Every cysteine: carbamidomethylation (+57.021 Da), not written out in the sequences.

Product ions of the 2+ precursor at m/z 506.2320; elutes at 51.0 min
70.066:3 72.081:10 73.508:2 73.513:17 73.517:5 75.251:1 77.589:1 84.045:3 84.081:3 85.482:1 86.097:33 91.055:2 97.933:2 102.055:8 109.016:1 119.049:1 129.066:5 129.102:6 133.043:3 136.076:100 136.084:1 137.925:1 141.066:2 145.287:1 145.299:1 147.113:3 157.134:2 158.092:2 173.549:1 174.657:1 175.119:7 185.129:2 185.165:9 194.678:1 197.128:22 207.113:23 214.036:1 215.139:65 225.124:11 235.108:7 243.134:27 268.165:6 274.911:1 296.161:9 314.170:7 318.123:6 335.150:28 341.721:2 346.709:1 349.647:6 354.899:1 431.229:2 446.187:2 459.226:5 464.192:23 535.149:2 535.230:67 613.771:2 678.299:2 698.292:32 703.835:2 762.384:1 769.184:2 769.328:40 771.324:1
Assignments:
175.119: y1+
335.150: y2+
464.192: y3+
535.230: y4+
698.292: y5+
349.647: y5++
769.328: y6+
243.134: b2+
314.170: b3+
158.092: y1-NH3+
318.123: y2-NH3+
225.124: b2-H2O+
296.161: b3-H2O+
459.226: b4-H2O+
102.055: a1+
215.139: a2+
157.134: int LA-CO
185.129: int LA
207.113: int AY-CO
235.108: int AY
84.045: E-H2O immonium
86.097: L/I immonium
133.043: C(cam) immonium
136.076: Y immonium
Proposed peptide: ELAYAECR
ID confidence: 99%
Lower-ranked matches: none
Modified residues: only the fixed ones | Formula: C42H66N12O15S | Matched intensity: 79% | From protein: Vitellogenin (NEMVEDRAFT_v1g205229, A7S177) | Protein positions: 1314-1321 | Precursor neutral mass: 1010.449 Da | Order not shown by the fragments: E1-L2

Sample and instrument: Sample source (organism): Nematostella vectensis. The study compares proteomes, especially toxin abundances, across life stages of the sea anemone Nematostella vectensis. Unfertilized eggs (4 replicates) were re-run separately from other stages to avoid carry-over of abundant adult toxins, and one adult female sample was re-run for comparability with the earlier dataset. Protein digestion was performed with trypsin. Instrument used: Q Exactive. Fragmentation used: HCD.